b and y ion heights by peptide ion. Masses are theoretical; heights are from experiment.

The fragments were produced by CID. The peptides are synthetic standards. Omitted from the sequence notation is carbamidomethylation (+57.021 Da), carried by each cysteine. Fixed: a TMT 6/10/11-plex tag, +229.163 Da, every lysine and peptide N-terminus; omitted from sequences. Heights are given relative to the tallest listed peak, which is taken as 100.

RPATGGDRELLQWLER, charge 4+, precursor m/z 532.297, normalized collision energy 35
175.1190 : 15 = y1; 193.6393 : 3 = b1++;
242.1657 : 1 = b2++; 277.6842 : 2 = b3++;
304.1616 : 4 = y2; 328.2081 : 4 = b4++;
347.5315 : 12 = b8+++; 356.7188 : 2 = b5++;
385.2296 : 7 = b6++; 386.2713 : 5 = b1;
390.5457 : 7 = b9+++; 417.2456 : 14 = y3;
422.7374 : 2 = y6++; 428.2404 : 7 = b10+++;
442.7430 : 32 = b7++; 465.9351 : 11 = b11+++;
472.2528 : 4 = y11+++; 483.3241 : 2 = b2;
491.2599 : 2 = y12+++; 508.6212 : 40 = b12+++;
524.9425 : 3 = y13+++; 554.3612 : 3 = b3;
570.6476 : 40 = b13+++; 580.9724 : 4 = y15+++;
585.3149 : 4 = b9++; 603.3250 : 32 = y4;
608.3423 : 48 = b14+++; 621.8513 : 30 = y9++;
641.8569 : 8 = b10++; 651.3566 : 100 = b15+++;
679.3647 : 1 = y10++; 698.3989 : 7 = b11++;
707.8755 : 4 = y11++; 712.4304 : 1 = b5;
731.3835 : 16 = y5; 736.3862 : 20 = y12++;
762.4282 : 27 = b12++; 786.9101 : 13 = y13++;
822.4286 : 2 = y14++; 844.4676 : 4 = y6;
855.4679 : 17 = b13++; 870.9550 : 8 = y15++;
912.0099 : 5 = b14++; 957.5516 : 3 = y7;
1086.5942 : 3 = y8

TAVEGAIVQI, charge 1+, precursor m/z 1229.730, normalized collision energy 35
402.2550 : 4 = b2; 501.3234 : 10 = b3;
630.3660 : 21 = b4; 687.3875 : 15 = b5;
758.4246 : 64 = b6; 828.4825 : 1 = y8;
871.5087 : 94 = b7; 970.5771 : 100 = b8;
1098.6356 : 72 = b9

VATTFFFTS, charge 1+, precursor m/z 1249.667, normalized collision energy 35
400.2757 : 6 = b2; 501.2344 : 12 = y4;
602.3711 : 24 = b4; 749.3505 : 53 = y6;
896.5079 : 100 = b6; 921.4352 : 1 = y8;
1043.5763 : 89 = b7; 1144.6240 : 57 = b8

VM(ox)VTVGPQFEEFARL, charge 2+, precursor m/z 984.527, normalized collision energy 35
506.3085 : 17 = y4; 635.3511 : 33 = y5;
676.3901 : 33 = b4; 775.4586 : 33 = b5;
820.4111 : 17 = y14++; 832.4800 : 17 = b6;
911.4622 : 33 = y7; 918.9794 : 100 = b14++;
1057.5913 : 17 = b8; 1136.5735 : 33 = y9;
1193.5950 : 83 = y10; 1292.6633 : 33 = y11;
1393.7111 : 33 = y12; 1492.7794 : 17 = y13

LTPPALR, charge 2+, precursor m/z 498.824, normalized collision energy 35
175.1190 : 42 = y1; 228.6501 : 2 = y4++;
288.2030 : 3 = y2; 343.2543 : 63 = b1;
444.3019 : 92 = b2; 456.2929 : 6 = y4;
541.3547 : 3 = b3; 553.3456 : 87 = y5;
638.4075 : 2 = b4; 654.3933 : 92 = y6;
709.4446 : 100 = b5; 822.5287 : 63 = b6

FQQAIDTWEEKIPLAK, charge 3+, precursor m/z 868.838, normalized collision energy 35
376.2757 : 13 = y1; 377.2386 : 7 = b1;
447.3128 : 12 = y2; 505.2972 : 6 = b2;
560.3969 : 4 = y3; 564.3995 : 10 = y6++;
628.9208 : 10 = y7++; 633.3558 : 10 = b3;
657.4497 : 100 = y4; 693.4421 : 6 = y8++;
704.3929 : 12 = b4; 770.5338 : 16 = y5;
786.4817 : 6 = y9++; 817.4769 : 13 = b5;
837.0056 : 63 = y10++; 894.5190 : 8 = y11++;
917.9906 : 93 = b11++; 932.5039 : 40 = b6;
951.0610 : 8 = y12++; 974.5327 : 99 = b12++;
986.5796 : 11 = y13++; 1023.0590 : 3 = b13++;
1033.5516 : 6 = b7; 1050.6089 : 4 = y14++;
1079.6011 : 4 = b14++; 1115.1196 : 10 = b15++;
1127.7916 : 3 = y6; 1219.6309 : 3 = b8;
1256.8342 : 2 = y7; 1348.6735 : 7 = b9;
1385.8768 : 2 = y8; 1477.7161 : 7 = b10;
1571.9562 : 1 = y9; 1948.0580 : 1 = b12

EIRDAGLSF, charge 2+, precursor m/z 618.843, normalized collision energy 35
253.1183 : 19 = y2; 359.2128 : 2 = b1;
366.2024 : 4 = y3; 372.2161 : 100 = b4++;
407.7346 : 9 = b5++; 423.2238 : 1 = y4;
436.2454 : 25 = b6++; 472.2969 : 2 = b2;
492.7874 : 65 = b7++; 494.2609 : 5 = y5;
536.3034 : 94 = b8++; 609.2878 : 20 = y6;
628.3979 : 5 = b3; 743.4249 : 34 = b4;
814.4620 : 6 = b5; 871.4835 : 19 = b6;
878.4730 : 1 = y8; 984.5676 : 35 = b7;
1071.5996 : 5 = b8

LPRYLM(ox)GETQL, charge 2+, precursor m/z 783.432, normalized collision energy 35
343.2543 : 19 = b1; 603.3311 : 19 = b8++;
653.8550 : 6 = b9++; 694.3076 : 31 = y6;
717.8843 : 100 = b10++; 1223.6089 : 25 = y10

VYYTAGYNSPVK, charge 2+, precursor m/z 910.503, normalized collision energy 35
329.2386 : 46 = b1; 376.2757 : 80 = y1;
475.3441 : 6 = y2; 492.3019 : 66 = b2;
572.3969 : 100 = y3; 583.3243 : 2 = y9++;
655.3653 : 76 = b3; 659.4290 : 61 = y4;
756.4130 : 72 = b4; 773.4719 : 63 = y5;
827.4501 : 70 = b5; 884.4716 : 48 = b6;
936.5352 : 29 = y6; 993.5566 : 95 = y7;
1047.5349 : 43 = b7; 1064.5938 : 71 = y8;
1161.5778 : 48 = b8; 1165.6415 : 75 = y9;
1248.6099 : 51 = b9; 1328.7048 : 59 = y10;
1345.6626 : 1 = b10; 1444.7310 : 33 = b11;
1491.7681 : 72 = y11

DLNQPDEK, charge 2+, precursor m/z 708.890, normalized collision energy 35
345.1971 : 24 = b1; 359.2027 : 3 = y4++;
376.2757 : 32 = y1; 423.2319 : 3 = y5++;
458.2812 : 15 = b2; 480.2534 : 1 = y6++;
505.3183 : 100 = y2; 572.3242 : 29 = b3;
620.3453 : 13 = y3; 717.3980 : 48 = y4;
797.4355 : 4 = b5; 845.4566 : 9 = y5;
912.4624 : 82 = b6; 959.4995 : 25 = y6;
1041.5050 : 18 = b7; 1072.5836 : 18 = y7